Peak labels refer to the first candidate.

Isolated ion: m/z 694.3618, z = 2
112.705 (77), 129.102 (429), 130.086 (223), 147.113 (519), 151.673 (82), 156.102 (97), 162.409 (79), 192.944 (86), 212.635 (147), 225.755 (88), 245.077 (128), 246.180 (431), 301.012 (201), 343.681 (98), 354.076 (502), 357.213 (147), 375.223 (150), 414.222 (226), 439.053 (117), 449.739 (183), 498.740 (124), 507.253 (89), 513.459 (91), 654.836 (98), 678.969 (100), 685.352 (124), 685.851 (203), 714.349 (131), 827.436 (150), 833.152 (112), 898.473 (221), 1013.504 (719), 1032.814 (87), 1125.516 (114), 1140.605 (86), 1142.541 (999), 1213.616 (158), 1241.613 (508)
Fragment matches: 1142.541 -> b9 | 1013.504 -> b8 | 147.113 -> y1 | 1241.613 -> b10 | 246.180 -> y2 | 129.102 -> y1-H2O | 414.222 -> b6²⁺ | 130.086 -> y1-NH3 | 898.473 -> b7 | 685.851 -> p-NH3²⁺ | 449.739 -> b7²⁺ | 1213.616 -> a10 | 375.223 -> y3 | 827.436 -> b6 | 357.213 -> y3-H2O | 714.349 -> b5 | 245.077 -> int. DE | 498.740 -> b8-NH3²⁺ | 685.352 -> p-H2O²⁺ | 1125.516 -> b9-NH3 | 507.253 -> b8²⁺
ID: RENK[+72.0211]NLADEVK
Match probability: 0.75
Not ruled out: none of these - 0.25
Precursor neutral mass: 1386.709 Da

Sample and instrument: The sample material stems from Frankliniella sp. BIOUG14947-G11. Sample conditions: material: whole insect; extract: anti-lactyllysine immunoaffinity enrichment. The sample was digested using trypsin. Precursors were fragmented using HCD; instrument: Q Exactive HF.